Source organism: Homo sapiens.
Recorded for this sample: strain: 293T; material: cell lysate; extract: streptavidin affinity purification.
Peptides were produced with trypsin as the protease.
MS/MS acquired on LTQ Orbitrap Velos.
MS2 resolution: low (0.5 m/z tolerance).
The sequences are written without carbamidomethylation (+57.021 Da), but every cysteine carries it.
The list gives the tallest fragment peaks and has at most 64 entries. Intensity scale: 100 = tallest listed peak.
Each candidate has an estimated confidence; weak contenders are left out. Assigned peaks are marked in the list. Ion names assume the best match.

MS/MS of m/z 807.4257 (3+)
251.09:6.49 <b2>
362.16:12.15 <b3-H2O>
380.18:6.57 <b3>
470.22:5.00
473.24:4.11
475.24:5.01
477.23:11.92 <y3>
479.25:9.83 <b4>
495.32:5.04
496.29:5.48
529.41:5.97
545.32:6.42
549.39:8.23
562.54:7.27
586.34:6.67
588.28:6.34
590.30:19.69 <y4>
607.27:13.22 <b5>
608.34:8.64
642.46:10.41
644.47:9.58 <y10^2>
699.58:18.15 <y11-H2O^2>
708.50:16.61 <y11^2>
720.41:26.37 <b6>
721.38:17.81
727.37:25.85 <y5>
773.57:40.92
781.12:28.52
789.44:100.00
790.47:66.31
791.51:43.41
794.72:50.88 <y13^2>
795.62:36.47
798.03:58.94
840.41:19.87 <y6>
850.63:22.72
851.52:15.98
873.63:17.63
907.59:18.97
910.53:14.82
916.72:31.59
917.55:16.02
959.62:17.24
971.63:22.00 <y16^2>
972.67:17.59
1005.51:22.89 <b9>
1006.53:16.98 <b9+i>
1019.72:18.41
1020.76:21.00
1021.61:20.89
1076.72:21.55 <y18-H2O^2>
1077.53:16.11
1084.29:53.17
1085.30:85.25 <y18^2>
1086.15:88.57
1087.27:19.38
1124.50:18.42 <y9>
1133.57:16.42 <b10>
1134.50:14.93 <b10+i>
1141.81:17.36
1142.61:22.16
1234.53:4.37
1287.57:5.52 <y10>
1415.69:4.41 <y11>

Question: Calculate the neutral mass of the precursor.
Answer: Multiplying (m/z − 1.00728) by 3 gives a neutral mass of 2419.255 Da.

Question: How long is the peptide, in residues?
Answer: 20 residues long.

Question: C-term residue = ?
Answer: Residue: arginine (R).

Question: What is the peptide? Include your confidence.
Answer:
1. HIEVQILGDQYGNILHLYER[Label:13C(6)15N(4)] (confidence 99%)

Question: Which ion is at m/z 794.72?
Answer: m/z 794.72 = y13^2; the last 13 residues (GDQYGNILHLYER), charge 2+.

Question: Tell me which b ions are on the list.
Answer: b2, b3, b4, b5, b6, b9 and b10.

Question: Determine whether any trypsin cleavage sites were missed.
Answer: It has none.